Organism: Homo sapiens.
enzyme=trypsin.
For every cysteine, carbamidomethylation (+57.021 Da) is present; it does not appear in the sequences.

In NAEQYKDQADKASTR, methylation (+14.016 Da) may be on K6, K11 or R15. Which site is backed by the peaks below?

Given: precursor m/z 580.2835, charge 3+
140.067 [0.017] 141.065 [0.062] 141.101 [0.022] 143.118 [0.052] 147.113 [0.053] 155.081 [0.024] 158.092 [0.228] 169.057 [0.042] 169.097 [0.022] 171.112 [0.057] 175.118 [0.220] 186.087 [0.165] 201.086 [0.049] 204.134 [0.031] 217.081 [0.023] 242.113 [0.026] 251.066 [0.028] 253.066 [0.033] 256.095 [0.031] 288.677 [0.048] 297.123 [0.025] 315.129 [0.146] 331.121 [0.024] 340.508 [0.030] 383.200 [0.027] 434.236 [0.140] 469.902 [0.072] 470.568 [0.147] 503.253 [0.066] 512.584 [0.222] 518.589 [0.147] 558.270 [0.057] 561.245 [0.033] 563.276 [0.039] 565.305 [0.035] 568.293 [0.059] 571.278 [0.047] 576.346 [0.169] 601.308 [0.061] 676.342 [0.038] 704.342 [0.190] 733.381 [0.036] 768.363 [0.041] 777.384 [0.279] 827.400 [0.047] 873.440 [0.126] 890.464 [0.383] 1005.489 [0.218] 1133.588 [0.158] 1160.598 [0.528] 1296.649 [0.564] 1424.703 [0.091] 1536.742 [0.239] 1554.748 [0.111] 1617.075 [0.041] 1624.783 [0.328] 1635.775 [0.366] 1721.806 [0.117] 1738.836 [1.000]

Evidence: y1 at 175.118 and y4 at 434.236. Fits K11. Does not fit R15. The site that agrees with y5 at 576.346, y8 at 890.464 and y9 at 1005.489 is K11 and not K6. The site of modification is K11; the peptide is NAEQYKDQADK(me)ASTR.

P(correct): 0.90
Annotation: 1738.836: p, 1296.649: y11, 890.464: y8, 1624.783: y14, 777.384: y13^2, 1536.742: y13-NH3, 158.092: a2, 175.118: y1, 1005.489: y9, 704.342: y12-NH3^2, 576.346: y5, 186.087: b2, 1133.588: y10, 518.589: y13^3, 315.129: b3, 434.236: y4, 873.440: y8-NH3, 1424.703: y12, 503.253: y9^2, 201.086: int AE, 288.677: y5^2, 768.363: y13-H2O^2, 297.123: b3-H2O